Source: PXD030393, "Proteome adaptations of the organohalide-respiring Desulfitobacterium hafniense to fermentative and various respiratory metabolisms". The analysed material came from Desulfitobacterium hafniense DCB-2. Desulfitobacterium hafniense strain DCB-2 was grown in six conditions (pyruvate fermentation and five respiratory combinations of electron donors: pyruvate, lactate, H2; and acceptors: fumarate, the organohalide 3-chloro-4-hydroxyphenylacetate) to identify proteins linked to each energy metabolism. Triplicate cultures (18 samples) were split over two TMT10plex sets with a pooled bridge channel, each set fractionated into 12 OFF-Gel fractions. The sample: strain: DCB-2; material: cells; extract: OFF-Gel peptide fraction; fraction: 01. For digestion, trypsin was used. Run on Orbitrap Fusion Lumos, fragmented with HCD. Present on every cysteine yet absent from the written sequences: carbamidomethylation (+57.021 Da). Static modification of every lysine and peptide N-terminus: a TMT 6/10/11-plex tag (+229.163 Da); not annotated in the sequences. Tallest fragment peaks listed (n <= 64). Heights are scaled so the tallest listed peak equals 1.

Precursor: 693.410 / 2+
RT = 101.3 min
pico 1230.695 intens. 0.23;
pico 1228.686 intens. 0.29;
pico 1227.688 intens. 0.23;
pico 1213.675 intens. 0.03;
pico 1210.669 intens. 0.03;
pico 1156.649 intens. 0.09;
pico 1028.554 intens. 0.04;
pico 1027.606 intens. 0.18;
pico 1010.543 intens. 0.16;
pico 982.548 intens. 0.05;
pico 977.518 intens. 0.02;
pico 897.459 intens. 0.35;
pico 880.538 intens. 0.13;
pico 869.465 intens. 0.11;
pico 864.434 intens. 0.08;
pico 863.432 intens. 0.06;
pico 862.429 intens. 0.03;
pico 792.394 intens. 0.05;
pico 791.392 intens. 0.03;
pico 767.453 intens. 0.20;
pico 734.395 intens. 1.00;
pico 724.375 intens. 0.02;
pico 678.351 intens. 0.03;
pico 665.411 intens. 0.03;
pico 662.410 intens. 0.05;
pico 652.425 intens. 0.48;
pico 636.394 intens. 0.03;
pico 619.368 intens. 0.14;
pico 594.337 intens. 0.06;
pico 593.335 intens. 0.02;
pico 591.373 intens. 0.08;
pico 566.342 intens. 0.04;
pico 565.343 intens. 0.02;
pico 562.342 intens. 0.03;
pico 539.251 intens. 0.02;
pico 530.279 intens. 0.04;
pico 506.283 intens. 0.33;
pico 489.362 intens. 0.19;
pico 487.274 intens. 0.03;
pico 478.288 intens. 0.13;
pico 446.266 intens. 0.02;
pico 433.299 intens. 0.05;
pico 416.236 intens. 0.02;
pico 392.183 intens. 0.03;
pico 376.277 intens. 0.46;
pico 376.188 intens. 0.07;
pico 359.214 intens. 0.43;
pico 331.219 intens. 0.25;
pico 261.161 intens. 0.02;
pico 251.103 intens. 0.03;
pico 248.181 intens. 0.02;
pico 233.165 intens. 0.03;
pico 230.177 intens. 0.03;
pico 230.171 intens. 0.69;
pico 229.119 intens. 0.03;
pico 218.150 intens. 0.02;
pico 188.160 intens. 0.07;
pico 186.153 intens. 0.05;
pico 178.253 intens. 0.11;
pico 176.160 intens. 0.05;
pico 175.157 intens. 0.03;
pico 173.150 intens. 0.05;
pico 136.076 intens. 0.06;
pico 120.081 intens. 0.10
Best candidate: EFLDYIK
Chance of being right: 65%
Could also be: EFIDYLK, 30%
These differ only by I and L, which have the same mass.
Peak assignments under the best match:
mz,ion
120.081,immonium F
136.076,immonium Y
229.119,int(LD)
230.171,tag ion
233.165,int(FL-CO)
261.161,int(FL)
331.219,a(1)
359.214,b(1)
376.188,int(FLD)
376.277,y(1)
392.183,int(LDY)
478.288,a(2)
489.362,y(2)
506.283,b(2)
539.251,int(FLDY)
591.373,a(3)
619.368,b(3)
652.425,y(3)
734.395,b(4)
767.453,y(4)
869.465,a(5)
880.538,y(5)
897.459,b(5)
982.548,a(6)
1010.543,b(6)
1027.606,y(6)